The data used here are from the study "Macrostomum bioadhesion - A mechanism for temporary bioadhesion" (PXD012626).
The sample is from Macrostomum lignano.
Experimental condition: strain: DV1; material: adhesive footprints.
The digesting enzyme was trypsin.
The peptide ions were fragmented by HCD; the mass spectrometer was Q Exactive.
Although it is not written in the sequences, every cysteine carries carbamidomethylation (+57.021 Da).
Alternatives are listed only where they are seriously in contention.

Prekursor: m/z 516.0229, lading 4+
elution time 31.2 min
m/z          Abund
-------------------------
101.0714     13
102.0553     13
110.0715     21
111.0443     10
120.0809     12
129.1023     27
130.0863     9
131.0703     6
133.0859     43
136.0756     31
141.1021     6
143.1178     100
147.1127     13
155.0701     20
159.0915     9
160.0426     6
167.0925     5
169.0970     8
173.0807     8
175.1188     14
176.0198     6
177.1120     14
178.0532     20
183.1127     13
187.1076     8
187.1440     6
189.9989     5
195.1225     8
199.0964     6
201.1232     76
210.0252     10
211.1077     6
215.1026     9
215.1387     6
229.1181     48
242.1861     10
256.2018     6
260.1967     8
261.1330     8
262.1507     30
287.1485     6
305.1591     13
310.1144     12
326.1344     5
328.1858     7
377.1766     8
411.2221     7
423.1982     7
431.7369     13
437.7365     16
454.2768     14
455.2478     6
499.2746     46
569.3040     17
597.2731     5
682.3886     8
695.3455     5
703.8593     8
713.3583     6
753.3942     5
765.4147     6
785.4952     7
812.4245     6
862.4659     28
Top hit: VEVDLVNRDPNQLN[Deamidated]GHLK, probability 99%
Modified residues: deamidation on N14
Calculated mass: 2060.0651 Da
Mass error: -1.2 ppm
Share of listed intensity explained: 35%
Backbone bonds with an ion: 9 of 17
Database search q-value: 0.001
Neutral mass: 2060.062 Da
Stretches of unproven order: V1-E2, D4-L5, N7-Q12, G15-H16
Interpreted peaks:
  101.07 imm(Q)
  102.06 imm(E)
  110.07 imm(H)
  129.10 y1-H2O
  130.09 y1-NH3
  147.11 y1
  201.12 a2
  211.11 b2-H2O
  229.12 b2
  242.19 y2-H2O
  260.20 y2
  310.11 internal N[Deamidated]GH
  328.19 b3
  423.20 internal LN[Deamidated]GH
  454.28 y4
  569.30 y5
  682.39 y6
  695.35 y12-NH3++
  703.86 y12++
  753.39 y13++